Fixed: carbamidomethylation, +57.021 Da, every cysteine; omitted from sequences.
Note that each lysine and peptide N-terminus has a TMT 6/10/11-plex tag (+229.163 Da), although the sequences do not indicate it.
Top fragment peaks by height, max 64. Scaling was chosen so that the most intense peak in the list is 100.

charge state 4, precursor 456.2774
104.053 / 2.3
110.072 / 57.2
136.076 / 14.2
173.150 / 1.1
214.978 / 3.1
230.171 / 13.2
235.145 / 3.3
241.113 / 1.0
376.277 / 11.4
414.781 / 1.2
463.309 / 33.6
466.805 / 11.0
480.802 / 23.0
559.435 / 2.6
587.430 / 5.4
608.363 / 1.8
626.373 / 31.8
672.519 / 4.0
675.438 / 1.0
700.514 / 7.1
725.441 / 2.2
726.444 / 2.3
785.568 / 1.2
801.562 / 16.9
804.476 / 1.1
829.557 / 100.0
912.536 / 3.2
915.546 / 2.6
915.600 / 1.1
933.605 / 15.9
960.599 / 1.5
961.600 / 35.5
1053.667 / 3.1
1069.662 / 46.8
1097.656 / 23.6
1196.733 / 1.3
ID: KLEMHVYSK (0.99)
PTMs: only the fixed ones
Explained intensity: 82%
Bond coverage: 8 of 8
Protein match: Cleavage and polyadenylation specificity factor subunit 3 (CPSF3, Q9UKF6)
Position in protein: 604-612
Observed mass: 1821.080 Da
Peaks accounted for: immonium M at 104.053, immonium H at 110.072, immonium Y at 136.076, cleaved tag at 230.171, y1 at 376.277, y2 at 463.309, b4^2 at 480.802, a1 at 559.435, b1 at 587.430, y3-18 at 608.363, y3 at 626.373, a2 at 672.519, b2 at 700.514, y4 at 725.441, a3 at 801.562, b3 at 829.557, b4 at 960.599, a5 at 1069.662, b5 at 1097.656, b6 at 1196.733

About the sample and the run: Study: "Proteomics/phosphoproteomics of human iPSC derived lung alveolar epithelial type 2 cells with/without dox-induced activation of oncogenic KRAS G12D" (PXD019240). The sample originates from Homo sapiens. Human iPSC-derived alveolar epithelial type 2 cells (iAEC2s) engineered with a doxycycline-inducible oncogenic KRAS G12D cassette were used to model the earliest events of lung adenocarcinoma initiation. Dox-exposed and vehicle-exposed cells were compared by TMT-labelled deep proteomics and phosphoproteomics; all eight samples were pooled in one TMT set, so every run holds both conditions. Proteins were cut into peptides with trypsin. Tandem mass spectra were obtained on Q Exactive HF-X. Fragment peaks have been charge-reduced to 1+ wherever their charge could be determined.